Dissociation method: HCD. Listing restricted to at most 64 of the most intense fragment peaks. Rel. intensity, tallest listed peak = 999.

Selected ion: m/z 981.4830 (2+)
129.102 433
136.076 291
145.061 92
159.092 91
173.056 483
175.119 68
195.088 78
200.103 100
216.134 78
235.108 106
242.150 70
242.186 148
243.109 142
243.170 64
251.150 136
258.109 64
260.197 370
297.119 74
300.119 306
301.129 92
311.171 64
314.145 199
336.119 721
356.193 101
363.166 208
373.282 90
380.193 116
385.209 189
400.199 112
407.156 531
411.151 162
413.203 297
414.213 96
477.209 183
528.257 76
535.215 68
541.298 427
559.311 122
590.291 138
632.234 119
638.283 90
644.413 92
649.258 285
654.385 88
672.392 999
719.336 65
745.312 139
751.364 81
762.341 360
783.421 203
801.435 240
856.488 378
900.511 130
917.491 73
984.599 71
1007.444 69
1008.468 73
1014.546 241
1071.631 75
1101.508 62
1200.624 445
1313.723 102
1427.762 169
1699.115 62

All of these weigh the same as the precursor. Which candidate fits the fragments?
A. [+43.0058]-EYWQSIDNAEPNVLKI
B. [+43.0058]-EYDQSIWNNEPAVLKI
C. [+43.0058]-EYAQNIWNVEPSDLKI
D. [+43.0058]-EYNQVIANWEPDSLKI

Answer: C
b and y ions matched to peaks: 4 for A, 4 for B, 14 for C and 6 for D.

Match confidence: 99%
Fragment assignments: {"672.39": "y(6)", "336.12": "b(2)", "407.16": "b(3)", "173.06": "b(1)", "1200.62": "y(10)", "541.30": "int PSDLK", "260.20": "y(2)", "762.34": "b(6)", "300.12": "int PSD", "413.20": "int VEPS", "136.08": "immonium Y", "649.26": "b(5)", "1014.55": "y(9)", "801.44": "y(7)", "363.17": "int YAQ", "783.42": "y(7)-H2O", "314.15": "int AQN", "477.21": "int YAQN", "1427.76": "y(12)", "242.19": "y(2)-H2O", "243.11": "int QN", "745.31": "b(6)-NH3", "900.51": "y(8)", "632.23": "b(5)-NH3", "400.20": "int WNV", "235.11": "int YA", "356.19": "int QNI", "200.10": "int AQ", "414.21": "int NIW", "145.06": "a(1)", "301.13": "int WN", "159.09": "immonium W", "373.28": "y(3)", "654.39": "y(6)-H2O", "528.26": "int NIWN", "535.22": "b(4)", "243.17": "y(2)-NH3"}